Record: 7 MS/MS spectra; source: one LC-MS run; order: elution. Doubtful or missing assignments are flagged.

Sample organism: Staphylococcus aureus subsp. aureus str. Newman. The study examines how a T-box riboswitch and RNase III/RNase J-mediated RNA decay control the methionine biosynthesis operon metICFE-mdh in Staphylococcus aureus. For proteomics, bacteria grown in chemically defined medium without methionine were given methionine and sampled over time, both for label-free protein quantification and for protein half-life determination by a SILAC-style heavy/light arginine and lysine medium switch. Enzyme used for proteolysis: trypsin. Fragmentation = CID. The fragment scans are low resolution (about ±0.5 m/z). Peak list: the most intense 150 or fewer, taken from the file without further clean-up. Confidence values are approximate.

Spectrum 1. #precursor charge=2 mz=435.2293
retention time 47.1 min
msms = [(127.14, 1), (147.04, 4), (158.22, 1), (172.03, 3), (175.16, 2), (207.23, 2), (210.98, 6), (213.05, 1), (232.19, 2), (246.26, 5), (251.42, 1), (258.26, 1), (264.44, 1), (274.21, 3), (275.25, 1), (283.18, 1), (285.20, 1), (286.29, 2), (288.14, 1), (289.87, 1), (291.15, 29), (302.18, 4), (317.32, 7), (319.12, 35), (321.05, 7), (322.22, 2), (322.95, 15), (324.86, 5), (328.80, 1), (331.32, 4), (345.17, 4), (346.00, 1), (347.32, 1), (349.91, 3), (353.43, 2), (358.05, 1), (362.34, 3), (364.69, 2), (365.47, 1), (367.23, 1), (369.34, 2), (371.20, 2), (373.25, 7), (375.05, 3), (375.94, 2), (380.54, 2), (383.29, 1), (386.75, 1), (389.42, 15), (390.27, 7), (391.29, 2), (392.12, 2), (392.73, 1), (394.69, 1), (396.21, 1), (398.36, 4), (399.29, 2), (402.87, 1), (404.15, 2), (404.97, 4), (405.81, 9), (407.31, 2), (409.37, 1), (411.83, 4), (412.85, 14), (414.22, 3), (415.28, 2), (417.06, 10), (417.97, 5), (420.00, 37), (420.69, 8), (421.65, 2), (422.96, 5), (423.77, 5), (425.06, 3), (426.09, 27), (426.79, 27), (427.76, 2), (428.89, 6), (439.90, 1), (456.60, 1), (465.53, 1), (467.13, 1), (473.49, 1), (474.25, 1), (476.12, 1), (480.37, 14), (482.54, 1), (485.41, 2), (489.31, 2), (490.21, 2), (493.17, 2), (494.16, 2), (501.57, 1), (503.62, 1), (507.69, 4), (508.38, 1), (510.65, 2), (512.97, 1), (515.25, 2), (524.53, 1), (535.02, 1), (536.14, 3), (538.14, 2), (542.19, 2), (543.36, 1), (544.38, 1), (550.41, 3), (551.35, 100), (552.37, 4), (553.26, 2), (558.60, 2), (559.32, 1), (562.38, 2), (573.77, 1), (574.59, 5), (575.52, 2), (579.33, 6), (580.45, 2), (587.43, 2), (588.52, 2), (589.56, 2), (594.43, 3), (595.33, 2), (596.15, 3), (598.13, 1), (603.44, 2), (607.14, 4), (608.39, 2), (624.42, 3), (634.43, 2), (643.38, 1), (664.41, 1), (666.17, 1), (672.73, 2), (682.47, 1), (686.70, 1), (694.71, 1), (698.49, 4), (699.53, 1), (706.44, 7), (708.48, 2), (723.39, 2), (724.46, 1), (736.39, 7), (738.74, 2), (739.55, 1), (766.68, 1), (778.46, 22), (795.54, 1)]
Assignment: (+57.02)-NFAYAVK 70%; alternatively something unlisted 30%
Measured neutral mass: 868.444 Da
Peak annotations:
y2 246.26
y3 317.32
y4 480.37
y5 551.35
y6 698.49
b2 319.12
b3 390.27
b5 624.42
b6 723.39
b2-NH3 302.18
b3-NH3 373.25
b6-NH3 706.44
a2 291.15
a3 362.34
parent-H2O^2+ 426.09
b3 isotope 391.29
y5 isotope 552.37
y6 isotope 699.53
b6 isotope 724.46

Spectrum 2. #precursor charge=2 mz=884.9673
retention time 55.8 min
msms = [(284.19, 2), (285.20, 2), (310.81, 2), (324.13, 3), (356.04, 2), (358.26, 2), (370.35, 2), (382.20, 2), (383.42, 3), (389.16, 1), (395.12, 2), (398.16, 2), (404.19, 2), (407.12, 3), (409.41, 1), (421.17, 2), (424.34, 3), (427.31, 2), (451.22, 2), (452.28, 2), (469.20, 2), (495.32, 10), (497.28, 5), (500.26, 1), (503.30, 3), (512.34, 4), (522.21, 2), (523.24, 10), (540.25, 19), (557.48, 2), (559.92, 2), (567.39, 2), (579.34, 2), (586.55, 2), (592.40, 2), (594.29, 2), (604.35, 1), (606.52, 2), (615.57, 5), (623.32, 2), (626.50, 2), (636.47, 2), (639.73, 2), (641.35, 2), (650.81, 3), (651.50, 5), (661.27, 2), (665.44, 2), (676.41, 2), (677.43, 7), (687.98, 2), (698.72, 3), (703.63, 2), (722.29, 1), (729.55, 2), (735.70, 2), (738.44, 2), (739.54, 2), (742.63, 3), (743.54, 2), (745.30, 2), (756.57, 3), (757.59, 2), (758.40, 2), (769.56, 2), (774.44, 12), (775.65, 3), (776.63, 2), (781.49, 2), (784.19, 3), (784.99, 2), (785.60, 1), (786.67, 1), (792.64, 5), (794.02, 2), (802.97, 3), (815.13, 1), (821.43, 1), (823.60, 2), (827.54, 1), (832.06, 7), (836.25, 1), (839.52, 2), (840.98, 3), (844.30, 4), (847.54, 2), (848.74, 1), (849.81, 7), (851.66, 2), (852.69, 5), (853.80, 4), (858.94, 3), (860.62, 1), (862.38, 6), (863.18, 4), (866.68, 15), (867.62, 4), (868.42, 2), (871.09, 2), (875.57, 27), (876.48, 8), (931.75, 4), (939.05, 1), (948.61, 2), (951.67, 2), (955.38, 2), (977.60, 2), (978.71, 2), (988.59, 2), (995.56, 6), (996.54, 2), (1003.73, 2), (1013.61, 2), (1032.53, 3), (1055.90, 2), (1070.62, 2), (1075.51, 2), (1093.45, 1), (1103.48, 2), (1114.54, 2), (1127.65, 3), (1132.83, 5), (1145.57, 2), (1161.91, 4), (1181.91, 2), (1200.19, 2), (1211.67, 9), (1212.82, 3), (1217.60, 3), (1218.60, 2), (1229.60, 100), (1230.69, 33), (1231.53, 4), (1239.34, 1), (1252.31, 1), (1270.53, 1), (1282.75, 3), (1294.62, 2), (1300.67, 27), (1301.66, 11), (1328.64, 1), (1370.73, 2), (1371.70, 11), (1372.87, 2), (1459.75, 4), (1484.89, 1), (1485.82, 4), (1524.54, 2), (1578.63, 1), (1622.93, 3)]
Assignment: GQVLAAPGSITP(+15.99)HTEFK 50%; alternatively GQVLAAPGSITPH(+15.99)TEFK 25%; alternatively something unlisted 25%
Measured neutral mass: 1767.920 Da
Peak annotations, taking the likeliest candidate:
y5 661.27
y6 774.44
y7 875.57
y8 988.59
y9 1075.51
y11 1229.60
y12 1300.67
y12^2+ 650.81
y13 1371.70
b3 285.20
b4 398.16
b5 469.20
b6 540.25
b11 995.56
b16 1622.93
y11-H2O 1211.67
y12-H2O 1282.75
b6-NH3 523.24
b8-H2O 676.41
b11-H2O 977.60
a6 512.34
b11-H2O isotope 978.71
b11 isotope 996.54
y11-H2O isotope 1212.82
y11 isotope 1230.69
y12 isotope 1301.66
y13 isotope 1372.87

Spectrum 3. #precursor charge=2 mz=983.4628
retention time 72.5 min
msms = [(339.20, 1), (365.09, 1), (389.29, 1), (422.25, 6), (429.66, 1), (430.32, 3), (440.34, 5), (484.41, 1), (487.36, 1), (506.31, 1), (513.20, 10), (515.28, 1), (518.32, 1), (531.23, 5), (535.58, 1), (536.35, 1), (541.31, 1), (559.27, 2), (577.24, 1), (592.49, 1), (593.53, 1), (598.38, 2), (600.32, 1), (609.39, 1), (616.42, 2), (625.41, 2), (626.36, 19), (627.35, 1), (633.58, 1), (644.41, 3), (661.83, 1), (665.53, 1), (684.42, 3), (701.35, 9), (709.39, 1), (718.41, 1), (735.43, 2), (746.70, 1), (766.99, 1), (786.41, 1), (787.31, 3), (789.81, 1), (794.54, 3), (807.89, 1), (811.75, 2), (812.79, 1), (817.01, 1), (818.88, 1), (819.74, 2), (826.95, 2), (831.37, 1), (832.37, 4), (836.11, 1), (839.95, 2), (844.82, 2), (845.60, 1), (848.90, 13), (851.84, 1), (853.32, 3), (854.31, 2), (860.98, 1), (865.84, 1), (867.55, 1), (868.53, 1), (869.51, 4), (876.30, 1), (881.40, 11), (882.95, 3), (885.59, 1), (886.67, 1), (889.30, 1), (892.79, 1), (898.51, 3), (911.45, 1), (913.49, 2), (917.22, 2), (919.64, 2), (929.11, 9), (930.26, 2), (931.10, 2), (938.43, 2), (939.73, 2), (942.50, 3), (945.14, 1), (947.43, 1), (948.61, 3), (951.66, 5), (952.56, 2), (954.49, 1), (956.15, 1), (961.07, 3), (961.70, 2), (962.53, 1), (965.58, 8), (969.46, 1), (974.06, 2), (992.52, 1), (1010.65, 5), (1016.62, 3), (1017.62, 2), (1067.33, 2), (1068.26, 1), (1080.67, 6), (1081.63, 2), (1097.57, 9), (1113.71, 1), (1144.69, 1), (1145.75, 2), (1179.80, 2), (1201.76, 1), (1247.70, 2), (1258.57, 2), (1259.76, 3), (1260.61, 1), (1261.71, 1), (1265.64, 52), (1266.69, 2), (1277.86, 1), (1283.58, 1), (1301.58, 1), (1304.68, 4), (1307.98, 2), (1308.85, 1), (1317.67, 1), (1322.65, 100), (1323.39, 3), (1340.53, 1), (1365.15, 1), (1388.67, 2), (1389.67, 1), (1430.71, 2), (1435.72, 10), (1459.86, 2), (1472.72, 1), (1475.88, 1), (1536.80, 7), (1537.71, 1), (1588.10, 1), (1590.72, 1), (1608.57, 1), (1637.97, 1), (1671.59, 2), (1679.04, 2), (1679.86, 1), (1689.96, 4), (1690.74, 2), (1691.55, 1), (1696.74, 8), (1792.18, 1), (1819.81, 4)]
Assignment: (+57.02)-IVC(+57.02)TIGPASESEEM(+15.99)IEK 80%; alternatively something unlisted 20%
Measured neutral mass: 1964.911 Da
Peak annotations:
y6 794.54
y7 881.40
y8 1010.65
y9 1097.57
y11 1265.64
y12 1322.65
y13 1435.72
y14 1536.80
y15 1696.74
y15^2+ 848.90
y16^2+ 898.51
b3 430.32
b4 531.23
b5 644.41
b6 701.35
b8 869.51
b16 1819.81
y12-H2O 1304.68
b4-H2O 513.20
b5-H2O 626.36
b6-NH3 684.42
b5-H2O isotope 627.35
y11 isotope 1266.69
y14 isotope 1537.71

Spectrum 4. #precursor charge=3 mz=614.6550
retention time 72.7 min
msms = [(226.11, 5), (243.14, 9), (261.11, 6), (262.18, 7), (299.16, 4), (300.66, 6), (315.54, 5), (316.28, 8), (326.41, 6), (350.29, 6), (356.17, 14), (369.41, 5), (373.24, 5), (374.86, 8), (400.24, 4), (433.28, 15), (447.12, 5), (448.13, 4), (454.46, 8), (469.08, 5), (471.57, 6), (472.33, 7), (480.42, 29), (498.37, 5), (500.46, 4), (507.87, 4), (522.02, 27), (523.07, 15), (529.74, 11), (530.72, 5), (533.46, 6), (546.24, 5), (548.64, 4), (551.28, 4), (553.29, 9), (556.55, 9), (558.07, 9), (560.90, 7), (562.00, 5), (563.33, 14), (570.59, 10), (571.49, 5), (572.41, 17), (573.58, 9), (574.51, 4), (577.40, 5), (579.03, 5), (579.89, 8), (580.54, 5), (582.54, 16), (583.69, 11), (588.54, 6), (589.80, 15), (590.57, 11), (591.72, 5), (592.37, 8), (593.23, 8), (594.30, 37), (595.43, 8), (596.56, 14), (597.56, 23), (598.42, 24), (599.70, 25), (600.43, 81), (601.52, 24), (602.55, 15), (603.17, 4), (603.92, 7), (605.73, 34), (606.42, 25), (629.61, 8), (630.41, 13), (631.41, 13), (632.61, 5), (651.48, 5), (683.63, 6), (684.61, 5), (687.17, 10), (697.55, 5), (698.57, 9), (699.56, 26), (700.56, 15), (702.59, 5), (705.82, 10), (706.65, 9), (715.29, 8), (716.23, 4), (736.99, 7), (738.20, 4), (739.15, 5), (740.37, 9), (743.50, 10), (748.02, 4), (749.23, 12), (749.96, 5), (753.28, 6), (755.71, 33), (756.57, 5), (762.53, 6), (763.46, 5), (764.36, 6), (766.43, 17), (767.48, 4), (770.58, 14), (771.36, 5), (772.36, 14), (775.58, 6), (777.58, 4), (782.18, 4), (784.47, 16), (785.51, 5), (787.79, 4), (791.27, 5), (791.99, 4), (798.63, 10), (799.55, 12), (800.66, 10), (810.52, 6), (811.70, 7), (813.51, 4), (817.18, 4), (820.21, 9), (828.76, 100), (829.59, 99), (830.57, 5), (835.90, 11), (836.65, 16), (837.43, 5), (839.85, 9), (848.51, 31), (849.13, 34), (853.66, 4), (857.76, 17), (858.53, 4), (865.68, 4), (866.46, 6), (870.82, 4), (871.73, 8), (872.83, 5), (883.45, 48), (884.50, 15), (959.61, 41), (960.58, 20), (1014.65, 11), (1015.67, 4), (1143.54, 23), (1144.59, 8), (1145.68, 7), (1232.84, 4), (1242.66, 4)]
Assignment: (+57.02)-KFNYSSVMEVPKIDK 50%; alternatively K(+57.02)FNYSSVMEVPKIDK 10%; alternatively something unlisted 40%
Measured neutral mass: 1840.943 Da
Peak annotations, taking the likeliest candidate:
y2 262.18
y5 600.43
y6 699.56
y8 959.61
y8^2+ 480.42
y12^2+ 698.57
y13^2+ 755.71
b6 784.47
b7 883.45
b8 1014.65
b9 1143.54
b9^2+ 572.41
b10 1242.66
b14^2+ 848.51
b2-NH3 316.28
b4-H2O 592.37
b6-H2O 766.43
b7-H2O^2+ 433.28
b9-H2O^2+ 563.33
y14^2+ or y7 828.76
y5 isotope 601.52
y6 isotope 700.56
b6 isotope 785.51
b7 isotope 884.50
y8 isotope 960.58
b8 isotope 1015.67
b9 isotope 1144.59

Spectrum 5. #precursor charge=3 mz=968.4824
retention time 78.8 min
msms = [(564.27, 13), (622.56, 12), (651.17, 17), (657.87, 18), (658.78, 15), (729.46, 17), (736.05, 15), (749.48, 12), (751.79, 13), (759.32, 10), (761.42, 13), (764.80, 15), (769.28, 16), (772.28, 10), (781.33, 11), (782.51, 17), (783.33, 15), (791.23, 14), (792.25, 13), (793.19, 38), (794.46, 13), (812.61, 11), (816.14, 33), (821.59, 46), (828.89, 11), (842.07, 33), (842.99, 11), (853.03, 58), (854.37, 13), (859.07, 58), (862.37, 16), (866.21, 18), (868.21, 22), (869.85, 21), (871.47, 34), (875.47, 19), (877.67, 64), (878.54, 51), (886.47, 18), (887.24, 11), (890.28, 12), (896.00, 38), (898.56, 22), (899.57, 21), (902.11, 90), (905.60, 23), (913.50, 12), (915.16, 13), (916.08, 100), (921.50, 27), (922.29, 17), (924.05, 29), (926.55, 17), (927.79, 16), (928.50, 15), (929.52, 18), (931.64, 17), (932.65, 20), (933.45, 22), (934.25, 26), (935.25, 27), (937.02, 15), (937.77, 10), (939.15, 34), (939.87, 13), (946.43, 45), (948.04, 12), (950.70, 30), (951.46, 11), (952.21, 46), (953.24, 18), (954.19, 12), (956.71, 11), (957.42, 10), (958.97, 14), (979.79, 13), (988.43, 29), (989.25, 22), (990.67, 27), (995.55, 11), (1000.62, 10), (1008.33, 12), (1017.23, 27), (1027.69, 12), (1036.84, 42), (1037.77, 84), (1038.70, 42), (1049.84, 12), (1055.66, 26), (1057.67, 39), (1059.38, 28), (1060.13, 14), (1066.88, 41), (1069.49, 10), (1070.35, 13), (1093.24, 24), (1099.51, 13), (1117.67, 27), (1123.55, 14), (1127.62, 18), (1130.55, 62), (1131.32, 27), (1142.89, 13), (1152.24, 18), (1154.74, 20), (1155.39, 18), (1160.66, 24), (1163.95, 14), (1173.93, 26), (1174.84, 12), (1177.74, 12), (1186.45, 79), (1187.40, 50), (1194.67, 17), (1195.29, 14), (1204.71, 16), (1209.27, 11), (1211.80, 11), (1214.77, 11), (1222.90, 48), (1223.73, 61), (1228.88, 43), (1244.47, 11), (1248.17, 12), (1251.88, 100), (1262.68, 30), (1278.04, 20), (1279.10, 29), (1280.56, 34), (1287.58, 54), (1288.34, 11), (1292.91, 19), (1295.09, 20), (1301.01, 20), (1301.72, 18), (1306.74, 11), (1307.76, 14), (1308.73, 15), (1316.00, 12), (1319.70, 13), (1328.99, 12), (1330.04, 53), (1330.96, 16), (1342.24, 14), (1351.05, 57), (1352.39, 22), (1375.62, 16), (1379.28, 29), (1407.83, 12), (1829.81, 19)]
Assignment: no confident match
Measured neutral mass: 2902.425 Da

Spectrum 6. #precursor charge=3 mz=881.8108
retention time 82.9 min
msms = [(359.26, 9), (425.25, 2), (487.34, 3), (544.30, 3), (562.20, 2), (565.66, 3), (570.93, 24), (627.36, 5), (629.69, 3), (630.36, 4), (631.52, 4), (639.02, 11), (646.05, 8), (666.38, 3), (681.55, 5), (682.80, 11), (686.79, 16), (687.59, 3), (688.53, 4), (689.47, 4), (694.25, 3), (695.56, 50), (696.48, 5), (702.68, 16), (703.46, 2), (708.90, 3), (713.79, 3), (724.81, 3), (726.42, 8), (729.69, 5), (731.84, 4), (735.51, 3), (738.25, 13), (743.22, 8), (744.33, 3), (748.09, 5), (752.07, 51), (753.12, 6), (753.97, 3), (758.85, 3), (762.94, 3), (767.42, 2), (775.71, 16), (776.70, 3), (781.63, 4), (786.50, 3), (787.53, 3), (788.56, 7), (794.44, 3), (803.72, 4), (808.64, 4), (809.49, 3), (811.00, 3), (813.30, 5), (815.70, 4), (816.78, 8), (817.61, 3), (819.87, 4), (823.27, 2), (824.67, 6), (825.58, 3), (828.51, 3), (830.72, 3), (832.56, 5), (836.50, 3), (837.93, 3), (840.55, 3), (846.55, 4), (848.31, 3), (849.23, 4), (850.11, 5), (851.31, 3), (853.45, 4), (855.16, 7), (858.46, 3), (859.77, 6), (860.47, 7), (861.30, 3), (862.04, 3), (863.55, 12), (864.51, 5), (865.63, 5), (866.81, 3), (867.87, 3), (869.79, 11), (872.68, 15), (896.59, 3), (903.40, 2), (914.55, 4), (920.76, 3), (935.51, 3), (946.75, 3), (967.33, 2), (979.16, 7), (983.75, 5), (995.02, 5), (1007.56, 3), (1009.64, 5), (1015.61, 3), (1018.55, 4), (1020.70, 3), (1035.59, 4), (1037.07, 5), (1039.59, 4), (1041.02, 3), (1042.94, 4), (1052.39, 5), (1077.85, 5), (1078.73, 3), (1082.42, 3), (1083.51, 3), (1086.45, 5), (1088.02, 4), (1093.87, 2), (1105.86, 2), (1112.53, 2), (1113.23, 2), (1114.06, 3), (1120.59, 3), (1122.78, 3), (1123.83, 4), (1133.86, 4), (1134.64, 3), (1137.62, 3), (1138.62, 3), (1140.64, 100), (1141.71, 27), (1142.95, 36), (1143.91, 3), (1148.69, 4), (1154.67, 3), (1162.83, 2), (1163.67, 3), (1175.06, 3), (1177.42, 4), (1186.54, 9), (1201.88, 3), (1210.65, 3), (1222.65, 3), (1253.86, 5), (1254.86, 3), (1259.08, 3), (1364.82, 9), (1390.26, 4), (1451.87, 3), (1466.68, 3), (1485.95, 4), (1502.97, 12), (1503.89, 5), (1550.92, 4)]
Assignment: QIVQAHPM(+15.99)GGIQIIPETNQVISPR isolated at M+1 60%; alternatively QIVQAHPM(+15.99)GGIQ(+0.98)IIPETNQVISPR 35%
Measured neutral mass: 2642.411 Da (M+1 peak)
Peak annotations, taking the likeliest candidate:
y3 359.26
y8 914.55
y10 1140.64
y10^2+ 570.93
b10 1035.59
b11 1148.69
b12^2+ 639.02
b13^2+ 695.56
b14 1502.97
b14^2+ 752.07
b21^2+ 1142.95
b22^2+ 1186.54
b13-H2O^2+ or b13-NH3^2+ 686.79
y10 isotope 1141.71
b14 isotope 1503.89

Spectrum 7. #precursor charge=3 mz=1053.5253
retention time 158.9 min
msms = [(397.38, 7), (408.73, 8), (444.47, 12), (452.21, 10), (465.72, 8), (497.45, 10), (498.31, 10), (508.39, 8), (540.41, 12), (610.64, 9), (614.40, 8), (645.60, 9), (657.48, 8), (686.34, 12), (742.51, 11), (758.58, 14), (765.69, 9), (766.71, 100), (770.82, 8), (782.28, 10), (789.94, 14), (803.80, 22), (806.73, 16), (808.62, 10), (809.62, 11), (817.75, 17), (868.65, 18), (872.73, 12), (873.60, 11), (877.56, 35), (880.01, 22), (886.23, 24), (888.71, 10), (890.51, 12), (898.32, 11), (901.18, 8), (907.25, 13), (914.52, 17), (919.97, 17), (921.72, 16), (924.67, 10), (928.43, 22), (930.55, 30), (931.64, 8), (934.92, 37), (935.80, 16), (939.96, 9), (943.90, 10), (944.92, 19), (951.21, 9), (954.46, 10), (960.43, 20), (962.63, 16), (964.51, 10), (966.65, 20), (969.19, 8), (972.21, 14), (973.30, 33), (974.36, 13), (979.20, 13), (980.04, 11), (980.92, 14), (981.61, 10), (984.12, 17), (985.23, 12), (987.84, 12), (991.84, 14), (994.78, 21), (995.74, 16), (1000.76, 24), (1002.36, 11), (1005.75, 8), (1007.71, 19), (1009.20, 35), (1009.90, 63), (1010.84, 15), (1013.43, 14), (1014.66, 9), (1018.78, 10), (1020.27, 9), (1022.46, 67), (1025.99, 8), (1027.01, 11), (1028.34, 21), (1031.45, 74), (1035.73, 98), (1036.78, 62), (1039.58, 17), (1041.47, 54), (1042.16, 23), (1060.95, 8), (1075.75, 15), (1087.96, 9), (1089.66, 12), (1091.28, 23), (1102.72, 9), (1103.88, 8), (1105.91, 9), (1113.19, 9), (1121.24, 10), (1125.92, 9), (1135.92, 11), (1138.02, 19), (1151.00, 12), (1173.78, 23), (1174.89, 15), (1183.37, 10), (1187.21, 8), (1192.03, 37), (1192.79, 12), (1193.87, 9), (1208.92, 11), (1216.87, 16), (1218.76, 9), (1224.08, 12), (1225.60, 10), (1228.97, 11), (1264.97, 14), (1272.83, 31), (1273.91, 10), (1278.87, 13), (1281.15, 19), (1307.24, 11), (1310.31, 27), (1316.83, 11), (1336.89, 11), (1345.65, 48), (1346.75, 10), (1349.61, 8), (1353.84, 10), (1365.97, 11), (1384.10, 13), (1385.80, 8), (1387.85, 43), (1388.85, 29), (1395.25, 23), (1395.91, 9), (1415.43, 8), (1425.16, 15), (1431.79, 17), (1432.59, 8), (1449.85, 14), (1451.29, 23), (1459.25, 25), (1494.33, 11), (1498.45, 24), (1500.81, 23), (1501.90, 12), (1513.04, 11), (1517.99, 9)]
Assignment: QIKVEEGQ(+0.98)EIFVEKLDVNEGDTFTFDK 40%; alternatively QIKVEEGQEIFVEKLDVN(+0.98)EGDTFTFDK 25%; alternatively QIKVEEGQEIFVEKLDVNEGDTFTFDK isolated at M+1 5%; alternatively something unlisted 30%
Measured neutral mass: 3157.554 Da
Peak annotations, taking the likeliest candidate:
y5 657.48
y6 758.58
y8 930.55
y8^2+ 465.72
y10 1173.78
y11 1272.83
y12 1387.85
y13 1500.81
y21^2+ 1216.87
y23^2+ 1345.65
y25^3+ 973.30
y8 isotope 931.64
y10 isotope 1174.89
y11 isotope 1273.91
y12 isotope 1388.85
y13 isotope 1501.90